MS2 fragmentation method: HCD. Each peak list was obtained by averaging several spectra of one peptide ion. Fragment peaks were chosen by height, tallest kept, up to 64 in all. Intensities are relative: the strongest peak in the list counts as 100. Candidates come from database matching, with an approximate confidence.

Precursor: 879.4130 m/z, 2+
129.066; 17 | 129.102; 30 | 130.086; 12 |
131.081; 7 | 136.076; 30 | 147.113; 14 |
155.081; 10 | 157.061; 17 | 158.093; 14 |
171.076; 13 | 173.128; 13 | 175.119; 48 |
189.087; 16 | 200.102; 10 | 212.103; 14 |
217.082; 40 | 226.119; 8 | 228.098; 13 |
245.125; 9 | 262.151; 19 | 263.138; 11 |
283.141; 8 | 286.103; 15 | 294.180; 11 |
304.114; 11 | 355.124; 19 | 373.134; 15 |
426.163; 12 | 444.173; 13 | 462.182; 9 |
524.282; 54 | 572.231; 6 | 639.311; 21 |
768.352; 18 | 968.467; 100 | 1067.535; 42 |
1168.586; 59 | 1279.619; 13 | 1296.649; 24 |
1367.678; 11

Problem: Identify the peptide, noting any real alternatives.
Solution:
  TDSSAQTVSLEDYVSR [99%]

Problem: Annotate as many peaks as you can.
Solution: Imm-Y 136.08; y1-NH3+ 158.09; y1+ 175.12; a2+ 189.09; internal AQ 200.10; b2+ 217.08; y2-NH3+ 245.13; y2+ 262.15; internal YV 263.14; b3-H2O+ 286.10; b3+ 304.11; b4-H2O+ 373.13; b5-H2O+ 444.17; b5+ 462.18; y4+ 524.28; b6-H2O+ 572.23; y5+ 639.31; y6+ 768.35; y8+ 968.47; y9+ 1067.54; y10+ 1168.59; y11-NH3+ 1279.62; y11+ 1296.65; y12+ 1367.68

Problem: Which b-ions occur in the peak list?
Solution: b2, b3 and b5.

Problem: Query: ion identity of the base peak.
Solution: m/z 968.467 is due to y8+, that is, the last 8 residues (SLEDYVSR), charge 1+.

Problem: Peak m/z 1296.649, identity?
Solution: The annotation at m/z 1296.649 is y11+, which stands for the last 11 residues (QTVSLEDYVSR), charge 1+.